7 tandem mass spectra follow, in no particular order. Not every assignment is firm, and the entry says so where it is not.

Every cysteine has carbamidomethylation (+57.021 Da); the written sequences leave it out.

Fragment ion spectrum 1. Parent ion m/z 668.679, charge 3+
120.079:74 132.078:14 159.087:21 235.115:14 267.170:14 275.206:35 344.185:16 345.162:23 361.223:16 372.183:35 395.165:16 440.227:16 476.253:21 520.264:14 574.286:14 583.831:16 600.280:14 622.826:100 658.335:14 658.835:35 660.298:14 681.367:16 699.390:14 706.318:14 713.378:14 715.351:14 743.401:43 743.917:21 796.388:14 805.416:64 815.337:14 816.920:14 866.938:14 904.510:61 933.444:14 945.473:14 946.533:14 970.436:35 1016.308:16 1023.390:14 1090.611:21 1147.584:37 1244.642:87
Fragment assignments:
m/z 275.206: y2
m/z 805.416: y7
m/z 1147.584: y10
m/z 574.286: y10^2
m/z 1244.642: y11
m/z 622.826: y11^2
m/z 658.335: y12^2
m/z 743.401: y14^2
m/z 816.920: y15^2
m/z 372.183: b3
m/z 345.162: y6-NH3^2
m/z 440.227: int(PGWV)
m/z 120.079: F immonium
Candidate sequences:
1. (-17.03)-QIFFGLAPGWVVNMADKK (confidence 90%)
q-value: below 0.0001
Stretches of unproven order: Q1-F3, G5-L6, G9-V11, V12-D16

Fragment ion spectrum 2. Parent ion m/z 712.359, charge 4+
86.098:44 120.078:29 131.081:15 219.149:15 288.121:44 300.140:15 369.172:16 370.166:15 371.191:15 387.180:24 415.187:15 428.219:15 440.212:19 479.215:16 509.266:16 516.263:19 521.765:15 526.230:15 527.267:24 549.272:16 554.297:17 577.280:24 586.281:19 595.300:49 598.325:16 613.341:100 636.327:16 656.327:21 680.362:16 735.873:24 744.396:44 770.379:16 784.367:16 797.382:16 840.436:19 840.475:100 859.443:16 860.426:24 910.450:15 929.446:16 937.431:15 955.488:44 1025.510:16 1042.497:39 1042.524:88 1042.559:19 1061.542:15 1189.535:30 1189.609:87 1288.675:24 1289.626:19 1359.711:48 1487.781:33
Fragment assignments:
m/z 613.341: y5
m/z 840.475: y8
m/z 955.488: y9
m/z 1042.524: y10
m/z 521.765: y10^2
m/z 1189.609: y11
m/z 595.300: y11^2
m/z 1288.675: y12
m/z 1359.711: y13
m/z 680.362: y13^2
m/z 1487.781: y14
m/z 744.396: y14^2
m/z 860.426: b8
m/z 1025.510: y10-NH3
m/z 636.327: y12-NH3^2
m/z 735.873: y14-NH3^2
m/z 288.121: int(SAE)
m/z 415.187: int(EGDL)
m/z 428.219: int(LQEG)
m/z 86.098: L/I immonium
m/z 120.078: F immonium
Candidate sequences:
1. GFLQEGDLISAEVQAVFSDGAVSLHTR (confidence 90%)
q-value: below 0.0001
Stretches of unproven order: G1-L8, I9-V13, G20-V22, S23-R27

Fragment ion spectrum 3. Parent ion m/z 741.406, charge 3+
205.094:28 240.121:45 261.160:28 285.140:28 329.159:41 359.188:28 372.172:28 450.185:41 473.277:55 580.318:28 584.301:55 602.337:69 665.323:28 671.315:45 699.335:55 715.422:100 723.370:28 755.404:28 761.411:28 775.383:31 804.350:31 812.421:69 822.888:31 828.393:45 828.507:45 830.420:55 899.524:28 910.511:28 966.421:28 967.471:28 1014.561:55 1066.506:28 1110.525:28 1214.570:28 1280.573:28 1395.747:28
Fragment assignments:
m/z 473.277: y4
m/z 602.337: y5
m/z 715.422: y6
m/z 828.507: y7
m/z 899.524: y8
m/z 1014.561: y9
m/z 812.421: b9
m/z 723.370: b8-H2O
Candidate sequences:
1. LAALEGDAAPSLVDALLEQVAR (confidence 90%)
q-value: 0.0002
Stretches of unproven order: L1-A9, P10-V13, Q19-R22

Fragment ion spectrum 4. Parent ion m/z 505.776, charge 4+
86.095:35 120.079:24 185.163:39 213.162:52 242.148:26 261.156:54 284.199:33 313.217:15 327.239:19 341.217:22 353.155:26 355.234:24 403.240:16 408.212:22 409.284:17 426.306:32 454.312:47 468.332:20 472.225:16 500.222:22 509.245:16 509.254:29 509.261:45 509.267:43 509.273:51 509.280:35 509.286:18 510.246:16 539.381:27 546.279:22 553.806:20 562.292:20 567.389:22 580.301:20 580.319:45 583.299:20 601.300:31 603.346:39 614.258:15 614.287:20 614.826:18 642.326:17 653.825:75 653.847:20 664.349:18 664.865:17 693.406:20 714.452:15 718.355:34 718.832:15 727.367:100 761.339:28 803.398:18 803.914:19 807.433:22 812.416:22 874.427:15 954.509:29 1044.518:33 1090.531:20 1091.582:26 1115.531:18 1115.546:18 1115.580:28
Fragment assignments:
m/z 261.156: y2
m/z 509.273: y4
m/z 580.301: y5
m/z 693.406: y6
m/z 807.433: y7
m/z 954.509: y8
m/z 1091.582: y9
m/z 546.279: y9^2
m/z 653.825: y11^2
m/z 727.367: y12^2
m/z 812.416: y14^2
m/z 213.162: b2
m/z 284.199: b3
m/z 567.389: b6
m/z 714.452: b7
m/z 664.349: b12^2
m/z 562.292: y5-H2O
m/z 601.300: y10-H2O^2
m/z 718.355: y12-H2O^2
m/z 803.398: y14-H2O^2
m/z 803.914: y14-NH3^2
m/z 185.163: a2
m/z 242.148: int(ALG)
m/z 341.217: int(VALG)
m/z 353.155: int(SQH)
m/z 355.234: int(ALGL)
m/z 500.222: int(FSQH)
m/z 86.095: L/I immonium
m/z 120.079: F immonium
Candidate sequences:
1. LVALGLFSQHFNLATFNK (confidence 99%)
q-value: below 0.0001
Stretches of unproven order: L1-V2, G5-L6, S8-Q9, T15-F16, N17-K18

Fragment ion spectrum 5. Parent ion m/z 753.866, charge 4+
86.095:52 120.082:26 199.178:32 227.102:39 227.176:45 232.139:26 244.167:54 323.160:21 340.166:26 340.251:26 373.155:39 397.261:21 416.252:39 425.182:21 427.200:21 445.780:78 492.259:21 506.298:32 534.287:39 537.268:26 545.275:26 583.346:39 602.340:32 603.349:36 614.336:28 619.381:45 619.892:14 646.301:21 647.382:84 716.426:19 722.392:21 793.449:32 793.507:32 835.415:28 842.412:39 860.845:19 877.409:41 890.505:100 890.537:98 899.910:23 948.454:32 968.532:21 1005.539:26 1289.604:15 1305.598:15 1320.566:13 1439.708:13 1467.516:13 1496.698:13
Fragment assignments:
m/z 244.167: y2
m/z 583.346: y5
m/z 890.537: y8
m/z 227.176: b2
m/z 647.382: int(PPLPEI)
m/z 86.095: L/I immonium
m/z 120.082: F immonium
Candidate sequences:
1. LLLCDGCDDNYHIFCLLPPLPEIPK (confidence 60%)

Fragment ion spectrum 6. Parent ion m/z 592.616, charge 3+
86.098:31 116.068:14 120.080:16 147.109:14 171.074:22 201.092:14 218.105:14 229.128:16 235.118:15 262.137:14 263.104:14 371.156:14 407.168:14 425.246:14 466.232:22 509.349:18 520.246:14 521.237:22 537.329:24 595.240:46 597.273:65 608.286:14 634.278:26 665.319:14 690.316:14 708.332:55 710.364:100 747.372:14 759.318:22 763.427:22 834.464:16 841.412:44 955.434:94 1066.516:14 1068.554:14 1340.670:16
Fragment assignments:
m/z 262.137: y2
m/z 466.232: y4
m/z 597.273: y5
m/z 710.364: y6
m/z 841.412: y7
m/z 955.434: y8
m/z 595.240: b6
m/z 708.332: b7
m/z 171.074: b2-H2O
m/z 690.316: b7-H2O
m/z 263.104: int(FD)
m/z 86.098: L/I immonium
m/z 120.080: F immonium
Candidate sequences:
1. STSGFDIINMLMGFDK (confidence 90%)
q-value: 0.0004
Stretches of unproven order: S1-D6, G13-F14, D15-K16

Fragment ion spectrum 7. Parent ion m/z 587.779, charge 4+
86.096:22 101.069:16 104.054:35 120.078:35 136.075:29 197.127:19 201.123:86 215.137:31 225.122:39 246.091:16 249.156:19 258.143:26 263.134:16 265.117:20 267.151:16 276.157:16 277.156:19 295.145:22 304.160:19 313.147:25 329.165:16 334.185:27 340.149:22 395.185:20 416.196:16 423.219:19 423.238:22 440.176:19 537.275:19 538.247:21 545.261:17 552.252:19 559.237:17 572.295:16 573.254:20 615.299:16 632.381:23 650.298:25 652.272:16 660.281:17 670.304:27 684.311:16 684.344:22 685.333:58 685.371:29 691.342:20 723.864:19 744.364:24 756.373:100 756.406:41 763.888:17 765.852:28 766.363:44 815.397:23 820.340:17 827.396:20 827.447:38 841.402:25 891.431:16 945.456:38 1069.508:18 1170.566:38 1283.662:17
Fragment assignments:
m/z 276.157: y2
m/z 423.219: y3
m/z 756.406: y6
m/z 1170.566: y10
m/z 1283.662: y11
m/z 723.864: y12^2
m/z 670.304: b6
m/z 258.143: y2-H2O
m/z 225.122: b2-H2O
m/z 340.149: b3-H2O
m/z 538.247: b5-H2O
m/z 215.137: a2
m/z 86.096: L/I immonium
m/z 101.069: Q immonium
m/z 104.054: M immonium
m/z 120.078: F immonium
m/z 136.075: Y immonium
Candidate sequences:
1. ELDPTNMTYITNQAAVYFEK (confidence 90%)
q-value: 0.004
Stretches of unproven order: E1-N6, M7-T8, T11-A14, A15-Y17, E19-K20

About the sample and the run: The sample under study is from Homo sapiens. Digestion protease: trypsin. Mass spectrometer: TripleTOF 5600.